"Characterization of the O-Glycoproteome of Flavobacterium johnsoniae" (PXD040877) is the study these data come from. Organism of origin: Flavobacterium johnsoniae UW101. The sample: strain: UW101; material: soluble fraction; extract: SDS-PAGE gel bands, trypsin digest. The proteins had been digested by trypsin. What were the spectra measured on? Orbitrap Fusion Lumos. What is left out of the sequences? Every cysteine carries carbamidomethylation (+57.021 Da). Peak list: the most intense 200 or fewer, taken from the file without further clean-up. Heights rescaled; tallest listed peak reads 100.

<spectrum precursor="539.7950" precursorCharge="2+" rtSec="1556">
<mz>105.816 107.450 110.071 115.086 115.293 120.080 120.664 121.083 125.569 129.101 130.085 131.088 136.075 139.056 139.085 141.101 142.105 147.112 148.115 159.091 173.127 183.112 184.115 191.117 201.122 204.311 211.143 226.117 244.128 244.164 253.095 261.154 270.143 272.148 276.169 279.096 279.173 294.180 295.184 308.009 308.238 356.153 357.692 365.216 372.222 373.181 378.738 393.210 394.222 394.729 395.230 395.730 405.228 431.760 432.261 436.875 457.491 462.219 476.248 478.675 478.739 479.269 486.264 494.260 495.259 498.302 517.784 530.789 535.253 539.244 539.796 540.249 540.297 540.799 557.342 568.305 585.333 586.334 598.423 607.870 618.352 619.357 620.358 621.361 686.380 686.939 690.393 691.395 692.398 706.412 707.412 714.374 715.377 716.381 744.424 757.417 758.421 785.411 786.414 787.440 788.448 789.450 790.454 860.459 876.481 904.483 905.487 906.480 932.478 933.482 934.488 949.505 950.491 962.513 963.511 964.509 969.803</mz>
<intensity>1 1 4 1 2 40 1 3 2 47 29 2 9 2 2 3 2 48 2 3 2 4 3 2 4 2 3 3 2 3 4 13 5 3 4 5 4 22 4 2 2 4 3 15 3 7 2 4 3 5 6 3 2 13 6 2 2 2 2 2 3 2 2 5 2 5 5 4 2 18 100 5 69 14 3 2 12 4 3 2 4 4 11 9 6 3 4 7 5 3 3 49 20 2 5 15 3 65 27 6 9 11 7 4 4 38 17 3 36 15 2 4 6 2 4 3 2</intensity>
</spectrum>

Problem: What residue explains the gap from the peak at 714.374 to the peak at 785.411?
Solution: A residue mass of 71.037, that of alanine (A), matches the observed gap of 71.037.

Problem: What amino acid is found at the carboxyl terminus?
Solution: Lysine, written K.

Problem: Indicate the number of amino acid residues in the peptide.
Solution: Peptide length = 9 residues.

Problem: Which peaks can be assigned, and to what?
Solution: [(147.112, "y1"), (294.180, "y2"), (365.216, "y3"), (494.260, "y4"), (706.412, "y6"), (431.760, "y7^2"), (373.181, "b3"), (486.264, "b4"), (585.333, "b5"), (714.374, "b6"), (357.692, "b6^2"), (785.411, "b7"), (393.210, "b7^2"), (932.478, "b8"), (129.101, "y1-H2O"), (130.085, "y1-NH3"), (276.169, "y2-H2O"), (476.248, "y4-H2O"), (356.153, "b3-NH3"), (568.305, "b5-NH3"), (557.342, "a5"), (686.380, "a6"), (757.417, "a7"), (904.483, "a8"), (530.789, "prec-H2O^2"), (539.796, "prec^2"), (498.302, "internal-RLVE"), (120.080, "imm F"), (121.083, "imm F+i"), (131.088, "y1-NH3+i"), (148.115, "y1+i"), (295.184, "y2+i"), (432.261, "y7^2+i"), (495.259, "y4+i"), (540.297, "prec^2+i"), (540.799, "prec^2+2i"), (586.334, "b5+i"), (715.377, "b6+i"), (716.381, "b6+2i"), (758.421, "a7+i"), (786.414, "b7+i"), (905.487, "a8+i"), (933.482, "b8+i"), (934.488, "b8+2i")]

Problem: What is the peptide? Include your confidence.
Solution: TDRLVEAFK - almost certain, 99%

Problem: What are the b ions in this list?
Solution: b3, b4, b5, b6, b7 and b8.

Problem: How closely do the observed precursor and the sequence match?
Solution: Referenced to the computed m/z of 539.7982, the error is -5.9 ppm.

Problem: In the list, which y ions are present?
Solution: y1, y2, y3, y4, y6 and y7.